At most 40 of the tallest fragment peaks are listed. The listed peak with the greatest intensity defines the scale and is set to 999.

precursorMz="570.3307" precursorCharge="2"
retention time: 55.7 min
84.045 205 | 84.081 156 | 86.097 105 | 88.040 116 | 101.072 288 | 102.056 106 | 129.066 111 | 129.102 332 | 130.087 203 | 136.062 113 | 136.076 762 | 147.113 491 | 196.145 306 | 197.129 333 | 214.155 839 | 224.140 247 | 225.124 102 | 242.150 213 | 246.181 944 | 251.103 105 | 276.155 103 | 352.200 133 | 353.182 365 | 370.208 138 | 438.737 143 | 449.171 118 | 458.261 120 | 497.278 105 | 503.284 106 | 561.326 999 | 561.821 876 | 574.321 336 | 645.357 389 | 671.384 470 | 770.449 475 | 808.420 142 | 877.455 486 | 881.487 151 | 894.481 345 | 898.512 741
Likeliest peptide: QIQVGRPDVK
Assignment confidence: confident, 99%
Formula: C49H86N16O15; Monoisotopic mass: 1138.6459 Da; Explained intensity: 76%; Bond coverage: 6 of 9
Peak assignments:
84.045 205 Q-NH3 immonium | 84.081 156 K-NH3 immonium | 86.097 105 L/I immonium | 88.040 116 D immonium | 101.072 288 a(1) | 102.056 106 unknown | 129.066 111 unknown | 129.102 332 y(1)-H2O | 130.087 203 y(1)-NH3 | 136.062 113 unknown | 136.076 762 unknown | 147.113 491 y(1) | 196.145 306 unknown | 197.129 333 unknown | 214.155 839 a(2) | 224.140 247 b(2)-H2O | 225.124 102 b(2)-NH3 | 242.150 213 b(2) | 246.181 944 y(2) | 251.103 105 unknown | 276.155 103 unknown | 352.200 133 b(3)-H2O | 353.182 365 b(3)-NH3 | 370.208 138 b(3) | 438.737 143 b(8)-H2O^2 | 449.171 118 unknown | 458.261 120 y(4) | 497.278 105 b(9)^2 | 503.284 106 unknown | 561.326 999 parent-H2O^2 | 561.821 876 parent-NH3^2 | 574.321 336 unknown | 645.357 389 unknown | 671.384 470 y(6) | 770.449 475 y(7) | 808.420 142 unknown | 877.455 486 b(8)-NH3 | 881.487 151 y(8)-NH3 | 894.481 345 b(8) | 898.512 741 y(8)
Another precursor seems to contribute: ESDYAANIEK (2+), giving 276.155 = y(2), 503.284 = y(4), 574.321 = y(5), 645.357 = y(6), 808.420 = y(7)

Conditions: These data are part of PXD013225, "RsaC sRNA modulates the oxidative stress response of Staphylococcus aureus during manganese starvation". The sample originates from Staphylococcus aureus. The digestion used trypsin.